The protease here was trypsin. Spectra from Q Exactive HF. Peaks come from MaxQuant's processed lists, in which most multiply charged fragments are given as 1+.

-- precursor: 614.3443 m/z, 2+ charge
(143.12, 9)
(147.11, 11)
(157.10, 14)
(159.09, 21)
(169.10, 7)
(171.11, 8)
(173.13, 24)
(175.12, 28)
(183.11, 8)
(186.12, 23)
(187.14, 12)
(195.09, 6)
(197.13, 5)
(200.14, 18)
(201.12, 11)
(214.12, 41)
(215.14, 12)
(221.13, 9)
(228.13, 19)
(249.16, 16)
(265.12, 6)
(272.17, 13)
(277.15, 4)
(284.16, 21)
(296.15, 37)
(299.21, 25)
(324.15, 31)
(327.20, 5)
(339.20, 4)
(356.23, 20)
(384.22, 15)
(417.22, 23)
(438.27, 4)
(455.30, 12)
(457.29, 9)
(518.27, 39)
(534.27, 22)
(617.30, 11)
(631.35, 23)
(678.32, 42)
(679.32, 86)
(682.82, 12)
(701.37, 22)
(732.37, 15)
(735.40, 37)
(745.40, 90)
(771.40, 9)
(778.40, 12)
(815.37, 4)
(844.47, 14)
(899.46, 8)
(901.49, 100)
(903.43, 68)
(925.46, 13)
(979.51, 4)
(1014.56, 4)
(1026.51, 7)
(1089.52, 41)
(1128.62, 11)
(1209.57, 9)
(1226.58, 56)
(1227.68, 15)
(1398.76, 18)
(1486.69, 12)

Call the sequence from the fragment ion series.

Since the precursor at m/z 614.3443 has charge 2+, its neutral mass is 1226.674 Da.

y ladder as read from the C-terminus, with water plus a proton (19.018) as the base:
y1 175.12: +156.10 = R
y(n) 417.22: +242.10 = a gap consistent with N + Q
y(n) 518.27: +101.05 = T
y(n) 631.35: +113.08 = L/I
y(n) 745.40: +114.05 = N
y(n) 844.47: +99.07 = V
y(n) 901.49: +57.02 = G
y(n) 1128.62: +227.13 = a gap consistent with A + R, or L/I + N, or Q + V
From the last y ion up to MH+: 99.06 = V

From the N-terminus, the b series, with one proton (1.007) as its origin:
b(n) 157.10: +156.09 = a gap consistent with R, or G + V
b(n) 214.12: +57.02 = G
b(n) 327.20: +113.08 = L/I
b(n) 384.22: +57.02 = G

Joining the ladders at b 157.10 and y 1128.62: 57.03 = G

So far the sequence reads VGGLGVNLT(242.10 Da)R, with masses in place of the unread parts. L stands for leucine or isoleucine, which have the same mass.

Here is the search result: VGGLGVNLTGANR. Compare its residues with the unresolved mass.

242.10 = GAN (calculated 242.102)
Total: 1226.673 Da calculated, 1226.674 Da from the precursor.

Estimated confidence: 99%
Fragment annotation:
157.10 b_2
175.12 y_1
186.12 a_3
214.12 b_3
228.13 int(GGL)
299.21 a_4
327.20 b_4
356.23 a_5
384.22 b_5
417.22 y_4
518.27 y_5
631.35 y_6
745.40 y_7
844.47 y_8
901.49 y_9
1128.62 y_12
1227.68 precursor